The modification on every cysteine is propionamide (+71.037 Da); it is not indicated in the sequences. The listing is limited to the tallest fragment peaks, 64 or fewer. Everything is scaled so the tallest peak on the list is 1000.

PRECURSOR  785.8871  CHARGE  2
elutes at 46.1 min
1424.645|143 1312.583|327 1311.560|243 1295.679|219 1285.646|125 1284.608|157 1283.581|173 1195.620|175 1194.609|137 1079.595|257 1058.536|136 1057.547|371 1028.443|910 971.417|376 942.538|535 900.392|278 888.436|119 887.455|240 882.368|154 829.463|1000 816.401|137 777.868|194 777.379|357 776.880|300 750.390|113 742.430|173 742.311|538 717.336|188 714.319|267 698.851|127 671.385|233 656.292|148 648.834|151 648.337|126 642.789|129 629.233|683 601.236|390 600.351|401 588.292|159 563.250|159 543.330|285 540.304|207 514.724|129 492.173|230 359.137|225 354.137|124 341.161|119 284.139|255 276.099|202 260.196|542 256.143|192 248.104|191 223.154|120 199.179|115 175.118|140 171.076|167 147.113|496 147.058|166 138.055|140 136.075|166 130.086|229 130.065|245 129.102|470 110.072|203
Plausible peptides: {"CTTDHISAAGPWLK": 0.99}
Modifications: only the fixed ones
Elemental formula: C69H107N19O21S
Theoretical neutral mass: 1569.7610 Da
Precursor error: -0.8 ppm
Protein: Aconitate hydratase, mitochondrial (ACO2, Q99798)
Residues: 592-605
Organism: Homo sapiens
Precursor neutral mass: 1569.760 Da
What each peak is: 829.46 [y8]; 1028.44 [b10]; 629.23 [b5]; 260.20 [y2]; 742.31 [b6]; 942.54 [y9]; 147.11 [y1]; 129.10 [y1-H2O]; 600.35 [y5]; 601.24 [a5]; 971.42 [b9]; 777.38 [p-NH3++]; 776.88 [p-H2O++]; 543.33 [y4]; 900.39 [b8]; 714.32 [a6]; 1079.60 [y10]; 284.14 [int. PW]; 1311.56 [b12]; 671.39 [y6]; 492.17 [b4]; 130.09 [y1-NH3]; 359.14 [b3-H2O]; 1295.68 [y12]; 540.30 [y10++]; 110.07 [imm(H)]; 276.10 [b2]; 256.14 [int. PW-CO]; 248.10 [a2]; 1195.62 [y11 M+1]; 1283.58 [a12]; 742.43 [y7]; 147.06 [a1]; 563.25 [b11++]; 882.37 [b8-H2O]; 648.83 [y12++ M+1]; 656.29 [b12++]; 1424.65 [b13]; 1194.61 [y11]; 514.72 [b10++]; 698.85 [y13++]; 648.34 [y12++]; 354.14 [int. TDH]; 341.16 [int. GPW]

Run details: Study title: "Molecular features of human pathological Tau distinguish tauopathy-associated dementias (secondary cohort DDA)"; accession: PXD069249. The sample under study is from Homo sapiens. Recorded for this sample: material: brain tissue, Brodmann area 39; extract: sarkosyl-insoluble fraction; clinical group: Pick's disease. Digestion protease: trypsin. Which instrument and fragmentation? Q Exactive HF and HCD.